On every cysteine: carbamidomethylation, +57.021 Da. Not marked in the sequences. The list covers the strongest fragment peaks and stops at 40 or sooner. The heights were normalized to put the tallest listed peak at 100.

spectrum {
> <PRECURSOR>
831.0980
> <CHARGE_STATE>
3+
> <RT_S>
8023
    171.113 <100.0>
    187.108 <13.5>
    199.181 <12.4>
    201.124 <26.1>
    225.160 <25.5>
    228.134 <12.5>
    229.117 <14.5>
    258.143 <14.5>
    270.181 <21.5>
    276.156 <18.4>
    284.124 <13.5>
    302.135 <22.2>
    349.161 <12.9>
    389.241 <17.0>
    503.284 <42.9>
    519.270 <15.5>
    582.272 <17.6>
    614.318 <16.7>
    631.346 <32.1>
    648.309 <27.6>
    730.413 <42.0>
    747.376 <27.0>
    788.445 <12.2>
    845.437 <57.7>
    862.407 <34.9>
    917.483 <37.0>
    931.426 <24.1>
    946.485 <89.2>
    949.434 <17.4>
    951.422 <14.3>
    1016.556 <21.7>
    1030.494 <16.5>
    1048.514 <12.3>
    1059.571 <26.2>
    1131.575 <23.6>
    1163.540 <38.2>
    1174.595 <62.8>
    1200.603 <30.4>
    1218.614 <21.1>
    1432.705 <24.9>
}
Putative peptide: VAVPNHGLEVDSVDLTDVQNLEK, almost certain
PTMs: none | Calculated monoisotopic mass: 2490.2602 Da | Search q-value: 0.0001 | From protein: Putative cystathionine gamma-lyase 2 (cth-2, P55216) | Location: 113-135 | Organism: Caenorhabditis elegans | Observed mass: 2490.272 Da | Residues whose order the peaks leave open: V1-A2, P4-L8, E22-K23
Ion assignments: {"b2+": 171.11, "y8+": 946.49, "y10+": 1174.60, "y7+": 845.44, "y4+": 503.28, "y6+": 730.41, "b9+": 917.48, "y5+": 631.35, "b12-H2O+": 1200.60, "int PNHGLE": 648.31, "y9+": 1059.57, "int EV-CO": 201.12, "b14+": 1432.71, "b11+": 1131.58, "int VDS": 302.14, "b10+": 1016.56, "b3+": 270.18, "b12+": 1218.61, "y2+": 276.16, "y3+": 389.24, "y5-NH3+": 614.32, "int PNHGL": 519.27, "int EV": 229.12, "y2-H2O+": 258.14, "int VDS-H2O": 284.12, "int SV": 187.11, "int PNH": 349.16, "int VQ": 228.13, "b8+": 788.45}

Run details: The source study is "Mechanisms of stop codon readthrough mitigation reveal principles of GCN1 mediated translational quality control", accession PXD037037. Organisms in this study: Caenorhabditis elegans and Homo sapiens. The digestion used trypsin. Instrument: Q Exactive HF, HCD.